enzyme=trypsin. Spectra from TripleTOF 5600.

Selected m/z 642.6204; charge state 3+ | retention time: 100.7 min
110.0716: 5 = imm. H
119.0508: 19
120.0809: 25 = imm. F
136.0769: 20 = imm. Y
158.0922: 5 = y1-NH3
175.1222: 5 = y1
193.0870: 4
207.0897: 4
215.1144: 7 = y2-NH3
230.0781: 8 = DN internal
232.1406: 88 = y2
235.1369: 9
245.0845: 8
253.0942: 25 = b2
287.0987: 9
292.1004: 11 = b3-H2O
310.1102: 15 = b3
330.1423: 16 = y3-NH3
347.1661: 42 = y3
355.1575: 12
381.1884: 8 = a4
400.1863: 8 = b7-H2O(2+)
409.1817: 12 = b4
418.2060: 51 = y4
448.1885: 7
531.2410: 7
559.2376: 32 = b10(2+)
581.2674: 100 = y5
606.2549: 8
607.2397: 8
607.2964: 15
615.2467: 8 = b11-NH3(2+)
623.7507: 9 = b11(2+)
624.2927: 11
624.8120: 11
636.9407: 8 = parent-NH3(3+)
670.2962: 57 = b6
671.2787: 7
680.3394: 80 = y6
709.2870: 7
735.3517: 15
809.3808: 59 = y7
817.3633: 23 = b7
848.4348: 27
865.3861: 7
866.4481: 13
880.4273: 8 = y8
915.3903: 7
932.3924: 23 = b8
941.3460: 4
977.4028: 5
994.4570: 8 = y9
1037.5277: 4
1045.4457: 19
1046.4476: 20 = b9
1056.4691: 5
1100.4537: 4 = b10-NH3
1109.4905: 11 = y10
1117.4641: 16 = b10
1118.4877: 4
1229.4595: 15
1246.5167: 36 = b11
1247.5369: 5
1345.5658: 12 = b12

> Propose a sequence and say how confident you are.
- DHGVNFFDNAEVYAN(deam)GR 99%

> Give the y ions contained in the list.
y1, y2, y3, y4, y5, y6, y7, y8, y9 and y10.

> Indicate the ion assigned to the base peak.
m/z 581.2674, ion y5, the last 5 residues (YANGR), charge 1+.